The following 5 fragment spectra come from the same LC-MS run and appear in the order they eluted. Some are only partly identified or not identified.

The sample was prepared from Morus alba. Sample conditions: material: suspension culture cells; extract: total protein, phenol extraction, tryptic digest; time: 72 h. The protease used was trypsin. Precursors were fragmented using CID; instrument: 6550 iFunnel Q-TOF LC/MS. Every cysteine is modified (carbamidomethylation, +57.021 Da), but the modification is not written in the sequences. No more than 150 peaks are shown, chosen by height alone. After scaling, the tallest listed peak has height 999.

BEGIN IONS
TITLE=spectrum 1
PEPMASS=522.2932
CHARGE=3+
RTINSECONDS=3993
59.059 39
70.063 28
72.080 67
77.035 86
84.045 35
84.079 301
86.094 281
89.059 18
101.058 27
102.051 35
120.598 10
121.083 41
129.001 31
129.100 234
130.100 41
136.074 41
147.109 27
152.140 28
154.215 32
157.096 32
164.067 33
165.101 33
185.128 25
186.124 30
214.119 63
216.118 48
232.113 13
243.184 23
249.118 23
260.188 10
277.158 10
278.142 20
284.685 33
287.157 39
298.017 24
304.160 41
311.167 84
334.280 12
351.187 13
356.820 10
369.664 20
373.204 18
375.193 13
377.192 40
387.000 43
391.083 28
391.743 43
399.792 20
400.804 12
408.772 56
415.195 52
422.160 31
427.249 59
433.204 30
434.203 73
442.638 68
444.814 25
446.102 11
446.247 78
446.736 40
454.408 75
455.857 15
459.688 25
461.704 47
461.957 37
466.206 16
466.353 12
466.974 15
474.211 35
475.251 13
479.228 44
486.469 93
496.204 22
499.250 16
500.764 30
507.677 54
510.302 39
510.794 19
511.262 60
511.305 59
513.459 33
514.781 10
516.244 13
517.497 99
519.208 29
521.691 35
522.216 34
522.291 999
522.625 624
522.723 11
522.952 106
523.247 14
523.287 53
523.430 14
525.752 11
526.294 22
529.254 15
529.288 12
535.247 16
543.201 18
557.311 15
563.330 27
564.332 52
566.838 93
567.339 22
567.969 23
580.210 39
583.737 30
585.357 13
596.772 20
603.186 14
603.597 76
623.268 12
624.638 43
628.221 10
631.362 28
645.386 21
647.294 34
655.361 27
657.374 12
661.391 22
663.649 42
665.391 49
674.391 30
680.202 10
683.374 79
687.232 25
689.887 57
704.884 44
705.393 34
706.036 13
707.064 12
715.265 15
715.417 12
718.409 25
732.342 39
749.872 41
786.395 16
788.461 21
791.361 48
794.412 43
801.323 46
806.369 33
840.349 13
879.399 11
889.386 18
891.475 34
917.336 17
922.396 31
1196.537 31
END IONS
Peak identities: no ion series assigned
Leading candidate: unidentified

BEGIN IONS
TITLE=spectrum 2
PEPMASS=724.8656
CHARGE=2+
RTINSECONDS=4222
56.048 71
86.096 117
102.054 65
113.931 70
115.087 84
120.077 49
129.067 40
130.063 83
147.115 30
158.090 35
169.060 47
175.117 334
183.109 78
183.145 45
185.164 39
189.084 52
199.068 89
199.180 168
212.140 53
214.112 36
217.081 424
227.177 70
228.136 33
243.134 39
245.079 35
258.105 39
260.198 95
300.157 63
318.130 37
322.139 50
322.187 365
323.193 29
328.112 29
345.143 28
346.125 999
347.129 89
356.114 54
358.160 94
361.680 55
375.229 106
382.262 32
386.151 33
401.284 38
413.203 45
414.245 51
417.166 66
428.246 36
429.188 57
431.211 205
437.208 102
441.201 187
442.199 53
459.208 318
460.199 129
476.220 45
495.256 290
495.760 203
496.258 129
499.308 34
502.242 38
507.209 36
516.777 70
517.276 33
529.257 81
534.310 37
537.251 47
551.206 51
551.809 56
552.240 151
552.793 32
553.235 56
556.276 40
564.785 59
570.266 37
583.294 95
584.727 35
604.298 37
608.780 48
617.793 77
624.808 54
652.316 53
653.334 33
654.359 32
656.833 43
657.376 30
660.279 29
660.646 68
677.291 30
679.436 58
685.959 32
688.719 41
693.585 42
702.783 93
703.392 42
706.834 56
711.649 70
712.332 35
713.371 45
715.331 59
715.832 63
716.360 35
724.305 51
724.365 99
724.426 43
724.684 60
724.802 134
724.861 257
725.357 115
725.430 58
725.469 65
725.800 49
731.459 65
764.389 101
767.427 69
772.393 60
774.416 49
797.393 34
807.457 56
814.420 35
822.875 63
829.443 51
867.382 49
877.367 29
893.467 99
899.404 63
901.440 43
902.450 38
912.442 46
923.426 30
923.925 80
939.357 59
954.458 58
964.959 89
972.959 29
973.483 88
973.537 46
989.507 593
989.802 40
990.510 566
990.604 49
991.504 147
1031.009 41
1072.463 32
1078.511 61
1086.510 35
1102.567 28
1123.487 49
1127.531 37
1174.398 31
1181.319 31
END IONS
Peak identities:
175.117,y1 +R
322.187,y2 +F
437.208,y3 +D
552.240,y4 +N[+0.9840]
764.389,y6 +IV
989.507,y8 +PQ
495.256,y8^2
1102.567,y9 +I
551.809,y9^2
217.081,b2 +TD
346.125,b3 +E
459.208,b4 +I
797.393,b7 +PQI
158.090,y1-NH3
199.068,b2-H2O
328.112,b3-H2O
441.201,b4-H2O
189.084,a2
318.130,a3
431.211,a4
715.832,precursor-NH3^2
243.134,EI internal
245.079,DE internal
358.160,DEI internal
86.096,immonium L/I
102.054,immonium E
323.193,y2 M+1
347.129,b3 M+1
495.760,y8^2 M+1
496.258,y8^2 M+2
990.510,y8 M+1
Leading candidate: TDEIPQIVN[+0.9840]DFR as its M+1 isotope
Certainty: strong
Mods: deamidation on N9 | Share of listed intensity explained: 46% | Backbone bonds with an ion: 9 of 11

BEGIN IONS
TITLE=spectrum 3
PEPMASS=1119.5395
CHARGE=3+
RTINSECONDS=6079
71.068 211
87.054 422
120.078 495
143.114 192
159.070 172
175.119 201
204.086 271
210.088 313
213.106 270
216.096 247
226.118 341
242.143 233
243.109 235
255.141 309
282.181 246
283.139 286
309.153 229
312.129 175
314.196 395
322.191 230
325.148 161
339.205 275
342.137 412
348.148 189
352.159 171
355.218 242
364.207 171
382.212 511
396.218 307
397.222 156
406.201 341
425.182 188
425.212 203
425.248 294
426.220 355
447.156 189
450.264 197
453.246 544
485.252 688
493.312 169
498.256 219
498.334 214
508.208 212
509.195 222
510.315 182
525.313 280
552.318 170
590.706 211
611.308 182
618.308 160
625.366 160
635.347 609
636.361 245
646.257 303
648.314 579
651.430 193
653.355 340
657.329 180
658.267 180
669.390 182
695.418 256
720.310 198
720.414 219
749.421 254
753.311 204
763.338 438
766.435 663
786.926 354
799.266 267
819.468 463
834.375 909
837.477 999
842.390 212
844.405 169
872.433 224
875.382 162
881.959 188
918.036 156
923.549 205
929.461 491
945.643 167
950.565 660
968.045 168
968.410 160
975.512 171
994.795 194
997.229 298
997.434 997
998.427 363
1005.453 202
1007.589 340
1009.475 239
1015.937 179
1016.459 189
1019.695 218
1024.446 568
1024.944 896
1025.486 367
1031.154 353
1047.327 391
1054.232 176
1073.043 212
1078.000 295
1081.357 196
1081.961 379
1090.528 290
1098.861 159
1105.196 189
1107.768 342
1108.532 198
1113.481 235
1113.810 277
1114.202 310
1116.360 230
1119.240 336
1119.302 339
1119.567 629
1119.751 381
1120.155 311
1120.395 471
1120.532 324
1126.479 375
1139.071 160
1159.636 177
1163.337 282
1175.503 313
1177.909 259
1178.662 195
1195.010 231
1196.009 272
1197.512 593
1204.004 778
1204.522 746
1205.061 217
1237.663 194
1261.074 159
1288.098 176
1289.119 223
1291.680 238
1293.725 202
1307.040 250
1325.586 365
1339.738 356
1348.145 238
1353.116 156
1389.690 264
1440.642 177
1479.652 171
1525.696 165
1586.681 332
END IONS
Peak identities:
175.119,y1 +R
322.191,y2 +F
485.252,y3 +Y
648.314,y4 +Y
763.338,y5 +D
834.375,y6 +A
997.434,y7 +Y
1126.479,y8 +E
1197.512,y9 +A
1325.586,y10 +Q
720.310,y11^2 +N
1586.681,y12 +F
875.382,y13^2 +Y
1024.446,y16^2 +PSN
1175.503,y19^2 +TSN
1204.004,y20^2 +G
226.118,b3 +AGP
283.139,b4 +G
382.212,b5 +V
453.246,b6 +A
653.355,b8 +SI
766.435,b9 +L
837.477,b10 +A
950.565,b11 +I
1007.589,b12 +G
1015.937,y16-NH3^2
1195.010,y20-H2O^2
1479.652,y26-NH3^2
635.347,b8-H2O
819.468,b10-H2O
1291.680,b15-H2O
425.248,a6
625.366,a8
243.109,NQ internal
425.182,NYF internal
87.054,immonium N
120.078,immonium F
1024.944,y16^2 M+1
Leading candidate: AGPGVASILAIGTSNPSNYFNQAEYADYYFR
Certainty: moderate

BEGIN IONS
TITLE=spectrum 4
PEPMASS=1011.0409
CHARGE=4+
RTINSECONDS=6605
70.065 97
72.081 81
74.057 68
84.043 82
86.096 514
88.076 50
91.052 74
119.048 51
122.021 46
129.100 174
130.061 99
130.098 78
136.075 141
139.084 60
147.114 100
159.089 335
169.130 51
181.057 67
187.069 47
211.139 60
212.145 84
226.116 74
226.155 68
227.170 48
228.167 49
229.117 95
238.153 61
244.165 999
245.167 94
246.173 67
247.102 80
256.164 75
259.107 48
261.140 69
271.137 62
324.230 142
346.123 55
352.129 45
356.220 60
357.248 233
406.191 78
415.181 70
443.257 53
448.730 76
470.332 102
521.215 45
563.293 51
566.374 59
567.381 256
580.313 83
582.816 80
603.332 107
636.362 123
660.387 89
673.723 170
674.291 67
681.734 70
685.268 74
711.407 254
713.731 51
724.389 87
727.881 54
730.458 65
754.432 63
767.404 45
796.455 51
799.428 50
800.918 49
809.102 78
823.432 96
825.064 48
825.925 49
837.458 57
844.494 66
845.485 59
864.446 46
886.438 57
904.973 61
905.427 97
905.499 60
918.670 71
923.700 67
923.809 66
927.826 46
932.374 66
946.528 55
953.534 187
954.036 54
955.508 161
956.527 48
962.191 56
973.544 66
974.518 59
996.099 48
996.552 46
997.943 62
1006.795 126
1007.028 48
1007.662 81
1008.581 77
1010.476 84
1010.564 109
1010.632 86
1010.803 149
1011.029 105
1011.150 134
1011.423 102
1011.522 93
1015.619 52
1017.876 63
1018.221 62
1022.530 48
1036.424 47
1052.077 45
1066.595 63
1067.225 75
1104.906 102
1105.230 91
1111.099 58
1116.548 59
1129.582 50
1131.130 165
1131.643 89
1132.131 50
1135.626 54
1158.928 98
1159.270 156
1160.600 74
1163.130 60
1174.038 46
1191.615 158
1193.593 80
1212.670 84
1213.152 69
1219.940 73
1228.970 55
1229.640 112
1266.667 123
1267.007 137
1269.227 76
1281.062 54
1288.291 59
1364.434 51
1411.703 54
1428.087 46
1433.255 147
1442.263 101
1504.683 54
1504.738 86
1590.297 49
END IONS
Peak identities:
147.114,y1 +K
244.165,y2 +P
357.248,y3 +L
470.332,y4 +I
567.381,y5 +P
730.458,y6 +Y
844.494,y7 +N
973.544,y8 +E
580.313,y9^2 +W
1504.738,y12 +DET
256.164,b2 +[+27.9949]-KV
796.455,b14^2
953.534,b17^2 +SQV
673.723,b18^3 +I
1066.595,b19^2 +L
711.407,b19^3
1131.130,b20^2 +E
754.432,b20^3
1212.670,b21^2 +Y
1269.227,b22^2 +I
927.826,b24^3 +DE
1158.928,b29^3
1228.970,b31^3 +PI
1266.667,b32^3 +L
226.155,y2-H2O
955.508,y8-H2O
956.527,y8-NH3
238.153,b2-H2O
1433.255,b25-NH3^2
1590.297,b27-H2O^2
129.100,a1
228.167,a2
1006.795,precursor-NH3^4
229.117,ID internal
324.230,PIL internal
346.123,DET internal
356.220,ILE internal
70.065,immonium P
72.081,immonium V
86.096,immonium L/I
136.075,immonium Y
159.089,immonium W
245.167,y2 M+1
954.036,b17^2 M+1
1159.270,b29^3 M+1
1267.007,b32^3 M+1
Leading candidate: [+27.9949]-KVPVLVHHDKPLAESQVILEYIDETWENYPILPK
Certainty: very weak
Competing matches: KVPVLVHHDKPLAES[+27.9949]QVILEYIDETWENYPILPK (very weak); K[+27.9949]VPVLVHHDKPLAESQVILEYIDETWENYPILPK (very weak)
These differ only in where the modification sits.

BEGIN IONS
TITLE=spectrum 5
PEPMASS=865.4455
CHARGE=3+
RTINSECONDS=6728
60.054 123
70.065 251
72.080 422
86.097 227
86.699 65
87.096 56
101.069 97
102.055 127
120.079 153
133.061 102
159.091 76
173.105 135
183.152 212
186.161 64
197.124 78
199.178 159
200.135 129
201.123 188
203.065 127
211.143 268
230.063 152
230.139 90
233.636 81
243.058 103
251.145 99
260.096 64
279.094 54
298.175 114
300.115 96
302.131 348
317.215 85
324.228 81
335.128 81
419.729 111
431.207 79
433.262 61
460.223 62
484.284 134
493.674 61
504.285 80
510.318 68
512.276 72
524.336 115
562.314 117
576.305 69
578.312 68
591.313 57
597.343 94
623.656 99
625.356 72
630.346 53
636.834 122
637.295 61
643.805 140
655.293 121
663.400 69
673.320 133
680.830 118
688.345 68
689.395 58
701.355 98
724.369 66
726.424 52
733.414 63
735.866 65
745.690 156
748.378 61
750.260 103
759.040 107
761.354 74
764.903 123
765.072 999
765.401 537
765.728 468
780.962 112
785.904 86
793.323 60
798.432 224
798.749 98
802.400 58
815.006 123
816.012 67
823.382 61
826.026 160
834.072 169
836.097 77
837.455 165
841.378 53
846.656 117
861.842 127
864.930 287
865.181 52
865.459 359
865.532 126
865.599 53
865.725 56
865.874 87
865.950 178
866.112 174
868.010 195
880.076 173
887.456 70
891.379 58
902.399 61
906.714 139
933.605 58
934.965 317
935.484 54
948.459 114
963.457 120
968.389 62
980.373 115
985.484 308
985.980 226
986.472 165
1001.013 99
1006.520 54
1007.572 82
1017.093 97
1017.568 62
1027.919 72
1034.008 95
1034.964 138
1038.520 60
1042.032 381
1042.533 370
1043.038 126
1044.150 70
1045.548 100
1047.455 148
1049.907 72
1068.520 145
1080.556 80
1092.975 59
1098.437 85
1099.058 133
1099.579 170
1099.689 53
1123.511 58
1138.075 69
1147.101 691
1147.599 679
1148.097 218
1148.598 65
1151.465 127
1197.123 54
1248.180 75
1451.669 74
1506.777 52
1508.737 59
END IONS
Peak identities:
724.369,y6
837.455,y7 +L
1007.572,y9 +GL
504.285,y9^2
1506.777,y14
934.965,y17^2 +PNE[+21.9819]
985.484,y18^2 +T
1042.032,y19^2 +I
1147.101,y21^2 +PI
203.065,b2 +SD
302.131,b3 +V
512.276,b5 +PI
625.356,b6 +I
688.345,y13-H2O^2
1138.075,y21-H2O^2
324.228,PII internal
70.065,immonium P
72.080,immonium V
86.097,immonium L/I
102.055,immonium E
120.079,immonium F
985.980,y18^2 M+1
1042.533,y19^2 M+1
1043.038,y19^2 M+2
1147.599,y21^2 M+1
1148.097,y21^2 M+2
1148.598,y21^2 M+3
Leading candidate: SDVPIITPNELAEADGLLFGFPTR + a sodium ion in place of a proton (+21.982 Da) (site open)
Certainty: weak